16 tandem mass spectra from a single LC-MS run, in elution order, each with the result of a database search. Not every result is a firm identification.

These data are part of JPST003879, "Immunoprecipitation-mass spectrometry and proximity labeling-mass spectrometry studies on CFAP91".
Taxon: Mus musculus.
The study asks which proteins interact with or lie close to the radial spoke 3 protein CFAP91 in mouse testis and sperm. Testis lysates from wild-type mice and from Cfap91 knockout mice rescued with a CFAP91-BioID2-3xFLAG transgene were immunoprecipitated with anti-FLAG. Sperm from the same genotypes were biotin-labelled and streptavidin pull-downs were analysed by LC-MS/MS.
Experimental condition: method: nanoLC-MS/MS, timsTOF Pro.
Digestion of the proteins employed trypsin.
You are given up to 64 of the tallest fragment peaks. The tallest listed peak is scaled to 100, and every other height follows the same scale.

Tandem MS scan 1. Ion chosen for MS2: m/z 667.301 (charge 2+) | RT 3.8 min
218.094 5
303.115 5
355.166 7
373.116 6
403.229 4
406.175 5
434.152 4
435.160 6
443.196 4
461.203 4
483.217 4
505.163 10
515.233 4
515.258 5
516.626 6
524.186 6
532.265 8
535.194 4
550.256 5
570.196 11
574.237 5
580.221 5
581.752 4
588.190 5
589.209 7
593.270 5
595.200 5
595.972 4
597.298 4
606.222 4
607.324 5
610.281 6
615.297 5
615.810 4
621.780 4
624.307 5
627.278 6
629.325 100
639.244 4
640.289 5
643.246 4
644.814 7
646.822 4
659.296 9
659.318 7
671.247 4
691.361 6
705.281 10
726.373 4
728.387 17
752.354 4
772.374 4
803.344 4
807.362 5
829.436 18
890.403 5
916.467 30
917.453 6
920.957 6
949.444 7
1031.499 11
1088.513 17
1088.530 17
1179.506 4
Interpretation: (cam)-GMGDSTVPEQQK [85%]
Molecular formula: C53H88N16O22S
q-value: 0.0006
Observed mass: 1332.587 Da
Order taken from the database: Q10-K12
Identified fragments:
mz,ion
218.09,a2
303.12,b3
403.23,y3
483.22,int(PEQQ)
505.16,b5
532.27,y4
606.22,b6
610.28,y11(2+)
629.33,y5
705.28,b7
728.39,y6
829.44,y7
916.47,y8
1031.50,y9
1088.53,y10

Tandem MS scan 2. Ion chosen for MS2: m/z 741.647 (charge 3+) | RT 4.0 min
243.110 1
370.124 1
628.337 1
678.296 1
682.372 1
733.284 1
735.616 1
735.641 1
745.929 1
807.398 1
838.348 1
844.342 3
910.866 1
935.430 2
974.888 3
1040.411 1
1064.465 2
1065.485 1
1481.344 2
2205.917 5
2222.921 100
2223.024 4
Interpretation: (cam)-GREEEEGWEEEKSGEEEK [30%]
Observed mass: 2221.919 Da
Identified fragments:
mz,ion
678.30,y6
735.64,precursor-H2O(3+)
844.34,b7
935.43,y8
1064.47,y9
2222.92,precursor

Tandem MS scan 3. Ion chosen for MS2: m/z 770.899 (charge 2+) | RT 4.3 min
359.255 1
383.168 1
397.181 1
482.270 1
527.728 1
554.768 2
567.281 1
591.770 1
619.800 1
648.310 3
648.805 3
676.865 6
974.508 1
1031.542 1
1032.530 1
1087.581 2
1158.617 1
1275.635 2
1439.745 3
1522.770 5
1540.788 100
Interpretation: TSH(cam)ALQEDDKLVK [40%]
Observed mass: 1539.783 Da
Identified fragments:
mz,ion
383.17,b3
527.73,b9(2+)
567.28,b5
591.77,b10(2+)
648.31,b11(2+)
676.87,y11(2+)
974.51,y8
1087.58,y9
1158.62,y10
1439.75,y12
1540.79,precursor

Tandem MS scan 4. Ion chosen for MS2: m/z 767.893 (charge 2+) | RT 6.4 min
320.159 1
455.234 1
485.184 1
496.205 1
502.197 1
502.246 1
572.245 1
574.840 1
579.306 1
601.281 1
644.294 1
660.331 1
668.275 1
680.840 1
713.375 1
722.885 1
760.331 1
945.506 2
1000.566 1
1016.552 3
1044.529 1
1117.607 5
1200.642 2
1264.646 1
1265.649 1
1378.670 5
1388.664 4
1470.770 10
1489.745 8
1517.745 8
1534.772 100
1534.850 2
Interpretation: (cam)-VNM(ox)TAEEEGLLKK [35%]
Observed mass: 1533.771 Da
Identified fragments:
mz,ion
502.20,b4-NH3
572.25,b5-H2O
680.84,y12-H2O(2+)
945.51,y8
1016.55,y9
1117.61,y10
1200.64,y11-CH4SO
1264.65,y11
1265.65,y11 isotope
1378.67,y12
1388.66,b12
1534.77,precursor

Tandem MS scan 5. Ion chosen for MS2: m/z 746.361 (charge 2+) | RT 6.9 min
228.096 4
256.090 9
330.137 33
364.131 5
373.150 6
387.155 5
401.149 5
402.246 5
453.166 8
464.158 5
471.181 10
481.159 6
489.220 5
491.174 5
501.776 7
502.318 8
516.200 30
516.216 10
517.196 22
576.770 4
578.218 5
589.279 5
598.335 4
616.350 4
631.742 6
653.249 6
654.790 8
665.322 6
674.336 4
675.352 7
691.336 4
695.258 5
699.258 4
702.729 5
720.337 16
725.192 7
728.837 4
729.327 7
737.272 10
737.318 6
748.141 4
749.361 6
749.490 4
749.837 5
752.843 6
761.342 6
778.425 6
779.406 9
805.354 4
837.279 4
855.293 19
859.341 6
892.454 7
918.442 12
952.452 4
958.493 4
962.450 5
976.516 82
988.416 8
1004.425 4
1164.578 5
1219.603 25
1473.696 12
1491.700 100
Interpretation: (cam)-SQGGEPTYNVAVGR [90%]
Molecular formula: C62H98N20O23
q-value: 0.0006
Observed mass: 1490.707 Da
Order taken from the database: P6-T7, Y8-V10, A11-R14
Identified fragments:
mz,ion
256.09,b2-NH3
330.14,b3
387.16,b4
402.25,y4
516.20,b5
598.34,y6-NH3
665.32,y13-H2O(2+)
674.34,y13(2+)
778.43,y7
958.49,y9-H2O
976.52,y9
1219.60,y12

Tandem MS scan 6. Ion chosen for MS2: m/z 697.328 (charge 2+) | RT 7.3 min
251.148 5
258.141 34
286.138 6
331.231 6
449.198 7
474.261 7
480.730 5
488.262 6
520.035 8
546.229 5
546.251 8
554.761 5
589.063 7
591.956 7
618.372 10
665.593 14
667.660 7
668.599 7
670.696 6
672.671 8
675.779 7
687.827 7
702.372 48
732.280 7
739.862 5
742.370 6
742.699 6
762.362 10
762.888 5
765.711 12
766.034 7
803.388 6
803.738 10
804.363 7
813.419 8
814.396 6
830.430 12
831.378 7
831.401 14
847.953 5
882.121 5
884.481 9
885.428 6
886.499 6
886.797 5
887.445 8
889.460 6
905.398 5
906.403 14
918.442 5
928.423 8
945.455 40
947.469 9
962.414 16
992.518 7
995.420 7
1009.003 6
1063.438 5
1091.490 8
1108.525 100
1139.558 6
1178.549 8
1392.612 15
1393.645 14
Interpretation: (cam)-DIYDQGGEQAIK [30%] / D(cam)IYDQGGEQAIK [5%]
Observed mass: 1392.641 Da
Identified fragments (first sequence):
mz,ion
258.14,a2
286.14,b2
331.23,y3
449.20,b3
546.25,y10-NH3(2+)
554.76,y10(2+)
702.37,y7
732.28,b6-NH3
830.43,y8
928.42,y9-NH3
945.46,y9
1091.49,y10-NH3
1108.53,y10
1393.65,precursor

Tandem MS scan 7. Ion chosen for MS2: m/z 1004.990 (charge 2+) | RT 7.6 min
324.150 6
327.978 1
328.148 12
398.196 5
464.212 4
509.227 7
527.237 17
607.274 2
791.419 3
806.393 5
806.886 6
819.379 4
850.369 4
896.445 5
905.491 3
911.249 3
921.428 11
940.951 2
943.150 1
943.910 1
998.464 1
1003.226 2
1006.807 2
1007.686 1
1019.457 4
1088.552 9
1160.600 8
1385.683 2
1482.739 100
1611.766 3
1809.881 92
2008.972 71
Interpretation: (cam)-AAPTEPPEAPEATAAGGVTSK [40%]
Observed mass: 2007.965 Da
Identified fragments:
mz,ion
328.15,int(PTE)
398.20,b4
509.23,b5-H2O
527.24,b5
791.42,y9
806.39,y17(2+)
896.45,y19-H2O(2+)
921.43,b9
940.95,y20(2+)
1088.55,y12
1385.68,y15
1482.74,y16
1611.77,y17
1809.88,y19
2008.97,precursor

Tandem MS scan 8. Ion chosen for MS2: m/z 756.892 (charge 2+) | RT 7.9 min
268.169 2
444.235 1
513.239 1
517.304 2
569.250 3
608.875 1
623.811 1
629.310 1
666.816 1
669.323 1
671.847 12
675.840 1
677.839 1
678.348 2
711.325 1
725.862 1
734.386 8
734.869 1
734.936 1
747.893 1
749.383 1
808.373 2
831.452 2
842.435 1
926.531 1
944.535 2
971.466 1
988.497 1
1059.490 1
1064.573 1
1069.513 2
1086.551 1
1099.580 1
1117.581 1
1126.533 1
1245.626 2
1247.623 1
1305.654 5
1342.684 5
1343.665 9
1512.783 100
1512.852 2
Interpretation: (cam)-LPEGDLGKEIEQK [40%]
Observed mass: 1511.769 Da
Identified fragments:
mz,ion
268.17,b2
517.30,y4
569.25,b5
629.31,y5-NH3
671.85,y12(2+)
747.89,precursor-H2O(2+)
831.45,y7
926.53,y8-H2O
944.54,y8
1099.58,y10-NH3
1245.63,y11
1342.68,y12
1512.78,precursor

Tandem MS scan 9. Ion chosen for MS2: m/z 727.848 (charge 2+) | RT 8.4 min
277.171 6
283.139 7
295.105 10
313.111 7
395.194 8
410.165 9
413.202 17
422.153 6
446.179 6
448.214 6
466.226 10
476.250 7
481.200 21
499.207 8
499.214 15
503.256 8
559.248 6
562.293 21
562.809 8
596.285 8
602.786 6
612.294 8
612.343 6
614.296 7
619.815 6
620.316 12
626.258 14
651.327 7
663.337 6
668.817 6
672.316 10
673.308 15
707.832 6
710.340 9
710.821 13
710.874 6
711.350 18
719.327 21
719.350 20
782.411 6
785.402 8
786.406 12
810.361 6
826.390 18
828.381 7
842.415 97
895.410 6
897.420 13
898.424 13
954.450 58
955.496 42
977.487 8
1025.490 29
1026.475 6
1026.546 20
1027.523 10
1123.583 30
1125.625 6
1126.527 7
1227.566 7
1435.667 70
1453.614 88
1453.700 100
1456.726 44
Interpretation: ESNPALGIDC(cam)LHK isolated at M+1 [75%] / ESN(deam)PALGIDC(cam)LHK [15%]
Observed mass: 1453.681 Da (M+1 peak)
Identified fragments (first sequence):
mz,ion
283.14,int(NPA)
313.11,b3-H2O
410.17,b4-H2O
413.20,y7-NH3(2+)
481.20,b5-H2O
499.21,b5
562.29,y10(2+)
612.29,b6
672.32,y5
782.41,b8
785.40,y6
786.41,y6 isotope
842.42,y7
897.42,b9
898.42,b9 isotope
955.50,y8
1026.55,y9
1123.58,y10
1453.70,precursor

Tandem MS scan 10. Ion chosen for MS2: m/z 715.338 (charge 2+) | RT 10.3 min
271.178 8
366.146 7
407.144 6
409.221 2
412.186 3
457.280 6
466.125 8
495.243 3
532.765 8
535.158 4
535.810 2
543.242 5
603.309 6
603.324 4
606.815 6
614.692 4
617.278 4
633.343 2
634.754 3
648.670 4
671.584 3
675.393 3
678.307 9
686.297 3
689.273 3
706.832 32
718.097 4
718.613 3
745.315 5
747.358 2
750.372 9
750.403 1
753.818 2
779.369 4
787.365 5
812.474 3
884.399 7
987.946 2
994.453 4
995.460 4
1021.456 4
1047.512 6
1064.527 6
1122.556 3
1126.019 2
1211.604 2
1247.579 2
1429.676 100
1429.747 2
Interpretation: SMFSNLFH(cam)HPR [70%]
Observed mass: 1428.661 Da
Identified fragments:
mz,ion
366.15,b3
532.77,y8(2+)
603.31,y4
706.83,precursor-NH3(2+)
750.37,y5
1021.46,b8
1047.51,y8-NH3
1064.53,y8
1211.60,y9
1429.68,precursor

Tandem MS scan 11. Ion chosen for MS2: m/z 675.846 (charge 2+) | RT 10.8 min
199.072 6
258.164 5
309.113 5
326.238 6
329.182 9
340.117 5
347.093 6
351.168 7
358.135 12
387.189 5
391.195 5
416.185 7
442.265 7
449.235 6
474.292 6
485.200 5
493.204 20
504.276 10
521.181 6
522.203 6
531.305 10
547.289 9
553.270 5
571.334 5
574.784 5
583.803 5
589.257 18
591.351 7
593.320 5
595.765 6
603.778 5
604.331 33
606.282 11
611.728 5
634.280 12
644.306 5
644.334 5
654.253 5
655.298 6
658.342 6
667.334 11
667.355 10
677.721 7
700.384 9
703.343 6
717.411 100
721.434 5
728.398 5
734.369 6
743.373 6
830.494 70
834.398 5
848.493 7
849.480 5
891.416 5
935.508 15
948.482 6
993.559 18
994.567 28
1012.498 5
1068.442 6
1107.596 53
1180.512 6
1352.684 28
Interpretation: (cam)-GENYILSLQEK [60%] / GE(cam)NYILSLQEK [10%]
Observed mass: 1349.677 Da
Identified fragments (first sequence):
mz,ion
329.18,int(SLQ)
358.14,b3
387.19,y3-NH3
391.20,int(NYI)
442.27,int(LSLQ)
604.33,y5
606.28,a5
634.28,b5
667.33,precursor-NH3(2+)
700.38,y6-NH3
717.41,y6
830.49,y7
834.40,b7
993.56,y8
1107.60,y9

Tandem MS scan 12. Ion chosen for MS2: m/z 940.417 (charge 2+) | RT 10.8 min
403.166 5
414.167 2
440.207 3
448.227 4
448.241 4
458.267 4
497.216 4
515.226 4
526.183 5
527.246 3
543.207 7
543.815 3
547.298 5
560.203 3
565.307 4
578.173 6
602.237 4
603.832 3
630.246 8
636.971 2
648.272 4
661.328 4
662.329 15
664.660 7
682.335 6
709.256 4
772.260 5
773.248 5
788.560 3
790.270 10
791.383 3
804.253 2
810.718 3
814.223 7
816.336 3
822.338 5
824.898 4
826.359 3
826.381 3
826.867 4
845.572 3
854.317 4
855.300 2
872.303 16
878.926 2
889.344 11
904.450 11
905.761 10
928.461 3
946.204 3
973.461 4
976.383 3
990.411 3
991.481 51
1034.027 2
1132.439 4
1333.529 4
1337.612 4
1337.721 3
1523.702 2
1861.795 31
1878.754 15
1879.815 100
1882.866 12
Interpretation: (cam)-GNQGESC(cam)VSLEDVC(cam)LR [70%]
Observed mass: 1878.819 Da
Identified fragments:
mz,ion
414.17,b4
448.23,y3
526.18,b5-NH3
543.21,b5
547.30,y4
630.25,b6
662.33,y5
772.26,b7-H2O
773.25,b7-NH3
790.27,b7
791.38,y6
826.38,y14(2+)
889.34,b8
904.45,y7
973.46,y8-H2O
976.38,b9
991.48,y8
1333.53,b12
1337.61,y11
1523.70,y13
1879.82,precursor

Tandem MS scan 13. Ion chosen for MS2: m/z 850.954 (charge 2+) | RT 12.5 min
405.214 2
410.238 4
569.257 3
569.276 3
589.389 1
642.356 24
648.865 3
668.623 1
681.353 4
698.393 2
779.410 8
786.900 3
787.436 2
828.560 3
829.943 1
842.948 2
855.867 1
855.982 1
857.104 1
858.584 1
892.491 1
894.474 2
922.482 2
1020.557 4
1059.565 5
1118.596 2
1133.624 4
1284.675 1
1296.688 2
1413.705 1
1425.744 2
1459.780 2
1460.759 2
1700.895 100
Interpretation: (cam)-ALYYLQIHPQELR [70%]
Observed mass: 1699.893 Da
Identified fragments:
mz,ion
405.21,b3
642.36,y5
648.87,y10(2+)
681.35,b5
779.41,y6
892.49,y7
1020.56,y8
1059.57,b8
1133.62,y9
1284.68,b10
1296.69,y10
1413.71,b11
1459.78,y11

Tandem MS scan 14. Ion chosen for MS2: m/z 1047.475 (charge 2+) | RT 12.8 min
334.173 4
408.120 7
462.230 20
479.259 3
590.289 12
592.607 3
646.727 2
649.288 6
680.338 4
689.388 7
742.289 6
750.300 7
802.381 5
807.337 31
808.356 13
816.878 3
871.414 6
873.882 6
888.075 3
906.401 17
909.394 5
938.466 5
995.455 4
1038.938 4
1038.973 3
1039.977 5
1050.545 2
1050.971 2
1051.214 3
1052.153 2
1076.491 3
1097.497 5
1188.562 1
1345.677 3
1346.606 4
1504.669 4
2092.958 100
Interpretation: (cam)-YLQQPDC(cam)LLVGTNMDNR [40%]
Observed mass: 2092.935 Da
Identified fragments:
mz,ion
334.17,b2
462.23,b3
590.29,b4
807.34,y7
808.36,y14-NH3(2+)
816.88,y14(2+)
906.40,y8
1038.97,precursor-NH3(2+)
1188.56,b9
1504.67,y13

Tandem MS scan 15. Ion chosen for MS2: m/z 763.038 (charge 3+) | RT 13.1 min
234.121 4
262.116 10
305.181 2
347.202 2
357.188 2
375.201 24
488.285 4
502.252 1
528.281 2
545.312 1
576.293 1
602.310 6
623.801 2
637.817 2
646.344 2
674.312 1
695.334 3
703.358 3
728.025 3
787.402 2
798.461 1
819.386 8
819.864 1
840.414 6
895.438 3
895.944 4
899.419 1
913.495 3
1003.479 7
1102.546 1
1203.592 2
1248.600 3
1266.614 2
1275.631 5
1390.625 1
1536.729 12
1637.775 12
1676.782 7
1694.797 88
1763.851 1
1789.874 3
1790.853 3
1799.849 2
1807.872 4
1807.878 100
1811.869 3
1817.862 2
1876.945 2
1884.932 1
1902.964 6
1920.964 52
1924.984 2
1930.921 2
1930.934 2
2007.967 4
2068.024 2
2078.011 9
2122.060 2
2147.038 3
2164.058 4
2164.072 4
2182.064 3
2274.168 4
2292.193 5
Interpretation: NFIIGTFDATVYH(cam)MTVDGTK [10%] / NFIIGTFDATVYHMTVD(cam)GTK [10%] / NFIIGTFDATVYHM(cam)TVDGTK [10%] / NFIIGTFD(cam)ATVYHMTVDGTK [5%]
Observed mass: 2286.092 Da
Identified fragments (first sequence):
mz,ion
234.12,a2
262.12,b2
305.18,y3
347.20,a3
357.19,b3-H2O
375.20,b3
488.29,b4
502.25,y5-NH3
528.28,b5-NH3
545.31,b5
602.31,y6-H2O
646.34,b6
1536.73,b13
1799.85,y16
2007.97,y18-H2O

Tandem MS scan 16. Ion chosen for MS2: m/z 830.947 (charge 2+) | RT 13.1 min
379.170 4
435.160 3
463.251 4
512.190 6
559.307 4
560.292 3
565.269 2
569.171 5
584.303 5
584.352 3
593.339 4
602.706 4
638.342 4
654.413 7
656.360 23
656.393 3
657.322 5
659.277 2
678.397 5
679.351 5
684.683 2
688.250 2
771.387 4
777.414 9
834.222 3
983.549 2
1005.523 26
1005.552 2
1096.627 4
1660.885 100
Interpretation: (cam)-HEQILVLDPPSDLK [30%]
Observed mass: 1659.879 Da
Identified fragments:
mz,ion
435.16,b3-NH3
559.31,y5
565.27,b4
638.34,y6-H2O
656.36,y6
771.39,y7
777.41,b6
983.55,y9
1005.52,b8
1096.63,y10
1660.89,precursor